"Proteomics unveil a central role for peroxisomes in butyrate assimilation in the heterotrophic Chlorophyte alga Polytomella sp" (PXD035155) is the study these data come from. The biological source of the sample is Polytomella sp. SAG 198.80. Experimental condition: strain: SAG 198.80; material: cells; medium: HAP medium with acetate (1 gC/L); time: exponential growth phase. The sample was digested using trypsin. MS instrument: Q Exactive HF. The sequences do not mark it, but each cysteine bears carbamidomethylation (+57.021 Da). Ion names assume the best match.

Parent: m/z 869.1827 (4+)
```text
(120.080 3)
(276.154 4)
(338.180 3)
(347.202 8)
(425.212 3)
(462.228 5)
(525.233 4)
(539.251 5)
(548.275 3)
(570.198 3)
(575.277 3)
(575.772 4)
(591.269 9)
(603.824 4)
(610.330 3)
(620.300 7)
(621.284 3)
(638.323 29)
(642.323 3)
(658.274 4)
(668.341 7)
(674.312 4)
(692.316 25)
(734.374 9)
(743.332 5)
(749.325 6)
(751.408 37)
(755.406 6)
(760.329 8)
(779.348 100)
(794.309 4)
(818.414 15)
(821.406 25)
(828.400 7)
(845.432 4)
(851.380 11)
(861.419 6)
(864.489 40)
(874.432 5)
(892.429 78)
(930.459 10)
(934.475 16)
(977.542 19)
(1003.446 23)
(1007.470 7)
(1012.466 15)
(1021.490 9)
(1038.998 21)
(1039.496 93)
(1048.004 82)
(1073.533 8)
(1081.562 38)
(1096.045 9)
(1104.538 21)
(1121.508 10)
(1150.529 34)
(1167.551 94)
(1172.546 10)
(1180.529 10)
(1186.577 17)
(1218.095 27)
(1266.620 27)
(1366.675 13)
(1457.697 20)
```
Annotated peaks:
* 347.202 = y3 +ATR
* 462.228 = y4 +D
* 591.269 = y5 +E
* 692.316 = y6 +T
* 779.348 = y7 +S
* 892.429 = y8 +L
* 1039.496 = y9 +F
* 1167.551 = y10 +Q
* 1266.620 = y11 +V
* 338.180 = b3 +LSH
* 425.212 = b4 +S
* 539.251 = b5 +N
* 638.323 = b6 +V
* 751.408 = b7 +I
* 864.489 = b8 +I
* 603.824 = b11++ +LDN
* 668.341 = b12++ +E
* 818.414 = b15++ +SGR
* 1048.004 = b20++
* 1104.538 = b21++ +L
* 1218.095 = b23++ +VQ
* 861.419 = b24+++ +F
* 674.312 = y6-H2O
* 874.432 = y8-H2O
* 1021.490 = y9-H2O
* 1150.529 = y10-NH3
* 575.277 = y10-H2O++
* 575.772 = y10-NH3++
* 620.300 = b6-H2O
* 621.284 = b6-NH3
* 734.374 = b7-NH3
* 930.459 = b18-NH3++
* 1038.998 = b20-H2O++
* 1096.045 = b21-NH3++
* 610.330 = a6
* 120.080 = immonium F
Best hit: LSHSNVIILDNESGRPSGM(ox)ALVQFLSTEDATR [99%]
Modified residues: oxidation on M19
Monoisotopic mass: 3472.7256 Da
Precursor error: -6.9 ppm
Cleavages seen: 19 of 31
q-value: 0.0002
Measured neutral mass: 3472.702 Da
Order not fixed by the main ion series: L1-H3, L9-N11, S13-R15, P16-A20, A30-R32